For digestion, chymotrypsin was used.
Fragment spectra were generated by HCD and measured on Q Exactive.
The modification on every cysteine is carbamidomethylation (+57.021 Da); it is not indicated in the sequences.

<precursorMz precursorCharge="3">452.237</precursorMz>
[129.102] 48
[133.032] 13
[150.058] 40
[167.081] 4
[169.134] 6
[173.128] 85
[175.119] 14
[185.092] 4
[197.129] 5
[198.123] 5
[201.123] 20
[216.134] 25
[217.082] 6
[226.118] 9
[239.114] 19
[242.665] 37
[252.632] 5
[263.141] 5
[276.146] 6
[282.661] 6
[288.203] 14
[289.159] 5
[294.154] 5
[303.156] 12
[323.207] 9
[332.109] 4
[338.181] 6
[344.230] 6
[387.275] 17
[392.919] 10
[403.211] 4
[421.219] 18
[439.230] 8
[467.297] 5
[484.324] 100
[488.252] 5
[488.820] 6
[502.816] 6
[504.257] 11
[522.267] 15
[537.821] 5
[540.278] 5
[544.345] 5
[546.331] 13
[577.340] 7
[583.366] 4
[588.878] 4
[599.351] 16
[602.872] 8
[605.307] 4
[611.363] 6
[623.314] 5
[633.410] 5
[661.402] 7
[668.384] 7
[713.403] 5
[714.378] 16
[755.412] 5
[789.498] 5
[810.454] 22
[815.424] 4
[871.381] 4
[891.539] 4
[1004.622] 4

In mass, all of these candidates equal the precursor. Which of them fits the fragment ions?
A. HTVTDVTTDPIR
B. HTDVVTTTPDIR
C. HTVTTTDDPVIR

C, sequence HTVTTTDDPVIR. Matching the b and y ions to the spectrum gives 5 for A, 3 for B and 13 for C.

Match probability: 99%
Interpreted peaks: 175.12 y1, 239.11 b2, 242.67 y4^2, 288.20 y2, 332.11 internal-TDD, 338.18 b3, 387.28 y3, 421.22 b4-18, 439.23 b4, 467.30 y4-17, 484.32 y4, 522.27 b5-18, 540.28 b5, 599.35 y5, 623.31 b6-18, 714.38 y6, 815.42 y7, 871.38 b8